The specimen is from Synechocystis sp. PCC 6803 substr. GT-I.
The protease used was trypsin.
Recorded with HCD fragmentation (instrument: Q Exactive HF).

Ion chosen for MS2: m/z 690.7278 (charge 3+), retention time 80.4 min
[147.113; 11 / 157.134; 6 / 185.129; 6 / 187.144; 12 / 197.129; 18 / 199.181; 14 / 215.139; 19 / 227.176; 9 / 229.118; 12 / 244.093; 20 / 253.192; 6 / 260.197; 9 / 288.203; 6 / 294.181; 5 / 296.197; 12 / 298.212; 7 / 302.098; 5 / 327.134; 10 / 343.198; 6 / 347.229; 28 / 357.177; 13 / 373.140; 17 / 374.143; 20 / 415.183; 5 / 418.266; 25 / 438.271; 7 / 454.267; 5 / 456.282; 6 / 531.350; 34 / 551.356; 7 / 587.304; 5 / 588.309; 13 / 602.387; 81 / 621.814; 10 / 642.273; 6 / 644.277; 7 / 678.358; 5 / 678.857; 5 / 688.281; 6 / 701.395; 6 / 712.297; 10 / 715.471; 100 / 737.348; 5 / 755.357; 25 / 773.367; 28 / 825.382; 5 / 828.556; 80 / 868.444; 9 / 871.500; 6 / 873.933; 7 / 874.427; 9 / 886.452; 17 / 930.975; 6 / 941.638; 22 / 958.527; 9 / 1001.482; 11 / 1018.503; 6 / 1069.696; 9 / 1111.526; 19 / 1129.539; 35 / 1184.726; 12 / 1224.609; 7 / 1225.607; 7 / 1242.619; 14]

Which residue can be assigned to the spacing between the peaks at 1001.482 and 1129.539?
Here the gap is 128.057, a match for glutamine (Q) with its residue mass of 128.059.

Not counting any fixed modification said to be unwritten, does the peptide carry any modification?
No modification to report.

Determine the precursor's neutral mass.
The value is 2069.162 Da, the product of (m/z − 1.00728) and 3.

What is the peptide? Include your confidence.
ITVGTDGEIDQLLLAIASLK
P(correct): 0.99
Runners-up: none

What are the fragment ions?
147.113	y1 +K
260.197	y2 +L
347.229	y3 +S
418.266	y4 +A
531.350	y5 +I
602.387	y6 +A
715.471	y7 +L
828.556	y8 +L
941.638	y9 +L
1069.696	y10 +Q
1184.726	y11 +D
215.139	b2 +IT
587.304	b6
773.367	b8 +GE
886.452	b9 +I
1001.482	b10 +D
1129.539	b11 +Q
1242.619	b12 +L
197.129	b2-H2O
296.197	b3-H2O
454.267	b5-H2O
755.357	b8-H2O
868.444	b9-H2O
1111.526	b11-H2O
1224.609	b12-H2O
187.144	a2
157.134	int(LA-CO)
185.129	int(LA)
199.181	int(LL-CO)
227.176	int(LL)
229.118	int(ID)
244.093	int(DQ)
298.212	int(LLA)
302.098	int(DGE)
343.198	int(AIAS)
357.177	int(IDQ)
415.183	int(DGEI)
1225.607	b12-H2O M+1

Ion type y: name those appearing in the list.
y1, y2, y3, y4, y5, y6, y7, y8, y9, y10 and y11.